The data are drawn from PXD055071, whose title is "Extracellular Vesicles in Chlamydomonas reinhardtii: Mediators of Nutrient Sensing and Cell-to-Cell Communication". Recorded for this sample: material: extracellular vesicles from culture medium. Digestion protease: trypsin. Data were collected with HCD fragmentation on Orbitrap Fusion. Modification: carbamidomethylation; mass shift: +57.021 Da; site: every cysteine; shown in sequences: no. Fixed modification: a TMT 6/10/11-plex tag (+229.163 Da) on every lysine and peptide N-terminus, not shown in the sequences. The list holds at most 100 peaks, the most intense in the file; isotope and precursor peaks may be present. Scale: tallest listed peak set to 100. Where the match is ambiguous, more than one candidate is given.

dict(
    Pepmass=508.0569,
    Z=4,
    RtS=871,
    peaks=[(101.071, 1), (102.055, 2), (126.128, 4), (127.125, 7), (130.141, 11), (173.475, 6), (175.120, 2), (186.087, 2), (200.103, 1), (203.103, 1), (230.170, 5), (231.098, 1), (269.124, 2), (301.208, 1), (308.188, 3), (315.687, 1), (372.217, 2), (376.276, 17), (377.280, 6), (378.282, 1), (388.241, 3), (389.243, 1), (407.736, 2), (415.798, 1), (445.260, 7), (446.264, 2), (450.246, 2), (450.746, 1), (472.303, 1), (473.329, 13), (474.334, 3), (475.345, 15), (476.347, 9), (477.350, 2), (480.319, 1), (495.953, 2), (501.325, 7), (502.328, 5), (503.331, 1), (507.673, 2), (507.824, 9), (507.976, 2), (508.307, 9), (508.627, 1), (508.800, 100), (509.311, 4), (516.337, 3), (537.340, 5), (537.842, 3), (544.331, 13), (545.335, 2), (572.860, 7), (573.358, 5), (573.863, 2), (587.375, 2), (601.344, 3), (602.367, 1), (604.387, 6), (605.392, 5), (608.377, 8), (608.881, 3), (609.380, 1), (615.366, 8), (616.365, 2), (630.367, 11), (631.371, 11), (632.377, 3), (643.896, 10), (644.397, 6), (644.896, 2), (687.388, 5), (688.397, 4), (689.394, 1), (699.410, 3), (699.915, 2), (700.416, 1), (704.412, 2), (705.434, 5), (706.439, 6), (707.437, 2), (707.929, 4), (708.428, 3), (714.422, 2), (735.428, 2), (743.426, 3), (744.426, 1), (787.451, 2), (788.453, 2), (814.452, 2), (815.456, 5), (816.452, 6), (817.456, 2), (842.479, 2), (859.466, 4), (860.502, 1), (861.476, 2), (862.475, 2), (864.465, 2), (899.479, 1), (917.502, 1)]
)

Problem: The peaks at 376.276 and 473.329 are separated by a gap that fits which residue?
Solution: They sit 97.053 apart, and that matches proline (P) (residue mass 97.053).

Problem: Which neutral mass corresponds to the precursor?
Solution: The neutral mass is 2028.198 Da, from (m/z − 1.00728) × 4.

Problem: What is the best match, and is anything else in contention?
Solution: TNVAQAAANEKPK
Estimated confidence: 0.99

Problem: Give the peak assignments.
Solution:
mz,ion
376.276,y1
473.329,y2
415.798,y3²⁺
480.319,y4²⁺
537.340,y5²⁺
572.860,y6²⁺
608.377,y7²⁺
643.896,y8²⁺
707.929,y9²⁺
445.260,b2
544.331,b3
615.366,b4
743.426,b5
699.410,y9-NH3²⁺
516.337,a3
587.375,a4
186.087,internal-AN
200.103,internal-AQ
101.071,imm(Q)
102.055,imm(E)
230.170,tag ion
126.128,tag reporter
127.125,tag reporter
130.141,tag reporter
377.280,y1 M+1
378.282,y1 M+2
446.264,b2 M+1
474.334,y2 M+1
537.842,y5²⁺ M+1
545.335,b3 M+1
573.358,y6²⁺ M+1
573.863,y6²⁺ M+2
608.881,y7²⁺ M+1
609.380,y7²⁺ M+2
616.365,b4 M+1
644.397,y8²⁺ M+1
644.896,y8²⁺ M+2
699.915,y9-NH3²⁺ M+1
700.416,y9-NH3²⁺ M+2
708.428,y9²⁺ M+1
744.426,b5 M+1
Further peaks fit a co-eluting peptide: ASLEGQTEVK (3+), giving b2 388.241, y2 475.345, b3 501.325, y3 604.387, b4 630.367, b5 687.388, y4 705.434